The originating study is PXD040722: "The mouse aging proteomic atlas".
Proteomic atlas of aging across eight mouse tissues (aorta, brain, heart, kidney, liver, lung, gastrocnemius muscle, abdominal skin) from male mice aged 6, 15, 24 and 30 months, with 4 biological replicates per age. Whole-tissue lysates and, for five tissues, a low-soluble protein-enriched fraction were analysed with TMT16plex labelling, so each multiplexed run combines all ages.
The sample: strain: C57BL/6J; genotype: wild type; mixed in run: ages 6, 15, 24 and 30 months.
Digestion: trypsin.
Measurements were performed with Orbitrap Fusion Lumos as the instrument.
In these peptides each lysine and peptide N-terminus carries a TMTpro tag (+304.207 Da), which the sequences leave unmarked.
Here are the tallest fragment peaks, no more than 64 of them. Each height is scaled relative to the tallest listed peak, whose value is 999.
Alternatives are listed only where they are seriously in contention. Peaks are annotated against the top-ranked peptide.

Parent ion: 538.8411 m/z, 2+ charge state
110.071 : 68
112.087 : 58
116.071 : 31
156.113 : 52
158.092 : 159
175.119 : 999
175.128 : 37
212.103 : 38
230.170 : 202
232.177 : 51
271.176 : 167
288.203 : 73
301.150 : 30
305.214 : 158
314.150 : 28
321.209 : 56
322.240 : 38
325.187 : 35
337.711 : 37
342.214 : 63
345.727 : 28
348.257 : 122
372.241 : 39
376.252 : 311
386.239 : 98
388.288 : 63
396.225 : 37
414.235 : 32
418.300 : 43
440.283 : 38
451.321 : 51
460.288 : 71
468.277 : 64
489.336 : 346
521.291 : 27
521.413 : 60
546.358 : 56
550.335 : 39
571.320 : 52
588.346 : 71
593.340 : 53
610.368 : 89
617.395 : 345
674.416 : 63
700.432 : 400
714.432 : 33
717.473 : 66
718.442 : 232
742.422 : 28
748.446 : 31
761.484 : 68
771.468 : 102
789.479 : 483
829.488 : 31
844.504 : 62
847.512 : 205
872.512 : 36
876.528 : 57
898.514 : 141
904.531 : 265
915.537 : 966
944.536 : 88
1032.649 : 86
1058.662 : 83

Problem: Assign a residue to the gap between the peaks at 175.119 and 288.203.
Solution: It works out to 113.084, which fits leucine or isoleucine (L/I) (residue mass 113.084).

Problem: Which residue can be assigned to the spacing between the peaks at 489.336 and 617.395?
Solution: A gap of 128.059 fits glutamine (Q), residue mass 128.059.

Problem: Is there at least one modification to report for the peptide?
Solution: No modifications to list.

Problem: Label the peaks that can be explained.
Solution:
175.12 y1 +R
288.20 y2 +I
460.29 y4 +TA
588.35 y5 +Q
376.25 b1 +A
489.34 b2 +I
617.40 b3 +Q
718.44 b4 +T
789.48 b5 +A
158.09 y1-NH3
271.18 y2-NH3
342.21 y3-NH3
571.32 y5-NH3
700.43 b4-H2O
771.47 b5-H2O
348.26 a1
761.48 a5
301.15 int(QTA)
414.24 int(IQTA)
112.09 immonium R-NH3
305.21 cleaved tag

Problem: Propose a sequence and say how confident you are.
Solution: AIQTAIR, probability 0.85 / AIQTALR, probability 0.10
These differ only by I and L, which have the same mass.

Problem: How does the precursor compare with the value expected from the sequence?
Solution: By calculation the m/z is 538.8410, which means an error of +0.2 ppm.

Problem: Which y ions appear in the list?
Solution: y1, y2, y4 and y5.